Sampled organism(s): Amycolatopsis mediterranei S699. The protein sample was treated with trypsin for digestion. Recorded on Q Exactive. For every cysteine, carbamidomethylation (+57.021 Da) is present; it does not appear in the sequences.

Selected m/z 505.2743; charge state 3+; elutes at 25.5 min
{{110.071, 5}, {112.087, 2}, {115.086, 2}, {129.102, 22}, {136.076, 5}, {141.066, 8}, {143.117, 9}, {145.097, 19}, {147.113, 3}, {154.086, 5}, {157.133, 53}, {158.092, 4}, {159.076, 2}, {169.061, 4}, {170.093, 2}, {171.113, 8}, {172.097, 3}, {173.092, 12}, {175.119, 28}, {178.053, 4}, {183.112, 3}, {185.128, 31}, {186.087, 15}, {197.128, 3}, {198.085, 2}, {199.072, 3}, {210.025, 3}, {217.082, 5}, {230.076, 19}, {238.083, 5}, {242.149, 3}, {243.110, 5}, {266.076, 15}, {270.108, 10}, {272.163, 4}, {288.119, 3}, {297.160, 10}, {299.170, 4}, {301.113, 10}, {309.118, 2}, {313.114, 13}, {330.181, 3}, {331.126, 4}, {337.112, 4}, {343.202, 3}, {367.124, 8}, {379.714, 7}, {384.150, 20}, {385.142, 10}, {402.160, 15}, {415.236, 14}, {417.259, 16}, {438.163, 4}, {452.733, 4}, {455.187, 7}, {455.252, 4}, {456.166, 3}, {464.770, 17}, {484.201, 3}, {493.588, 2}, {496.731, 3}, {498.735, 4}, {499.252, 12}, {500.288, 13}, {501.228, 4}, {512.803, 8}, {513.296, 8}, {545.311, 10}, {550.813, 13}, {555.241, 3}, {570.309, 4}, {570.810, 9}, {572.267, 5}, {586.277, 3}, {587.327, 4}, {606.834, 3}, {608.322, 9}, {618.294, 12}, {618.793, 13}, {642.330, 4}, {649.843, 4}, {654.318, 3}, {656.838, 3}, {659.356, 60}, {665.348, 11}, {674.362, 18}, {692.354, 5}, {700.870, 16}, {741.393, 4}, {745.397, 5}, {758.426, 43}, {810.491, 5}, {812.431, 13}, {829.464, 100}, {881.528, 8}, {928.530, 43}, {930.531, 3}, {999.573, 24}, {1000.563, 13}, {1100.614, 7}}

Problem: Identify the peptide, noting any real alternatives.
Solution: {"IANDTAVAVNQGGKR": 0.99}

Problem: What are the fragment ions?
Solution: imm R-NH3 112.087, int AV-CO 143.117, int TA-CO 145.097, a2 157.133, y1-NH3 158.092, int AV 171.113, int TA 173.092, y1 175.119, b2 185.128, int AN 186.087, int DT-H2O 199.072, int DT 217.082, int ND 230.076, int AVA 242.149, int NQ 243.110, int DTA-H2O 270.108, int TAV 272.163, int DTA 288.119, b3 299.170, int AND 301.113, int NDT-H2O 313.114, y6++ 330.181, int NDT 331.126, y7++ 379.714, int ANDT 402.160, y8++ 415.236, y4 417.259, y9++ 464.770, y10++ 500.288, y5 545.311, y11++ 550.813, b6 586.277, y12++ 608.322, y6-NH3 642.330, y13-NH3++ 656.838, y6 659.356, y13++ 665.348, y14-NH3++ 692.354, y14++ 700.870, y7-NH3 741.393, y7 758.426, y8-NH3 812.431, y8 829.464, y9 928.530, y10 999.573, y11 1100.614

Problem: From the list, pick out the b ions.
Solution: b2, b3 and b6.

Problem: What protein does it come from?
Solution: Ribonucleoside-diphosphate reductase (RAM_14635, A0A9R0U8C9), residues 415 to 429.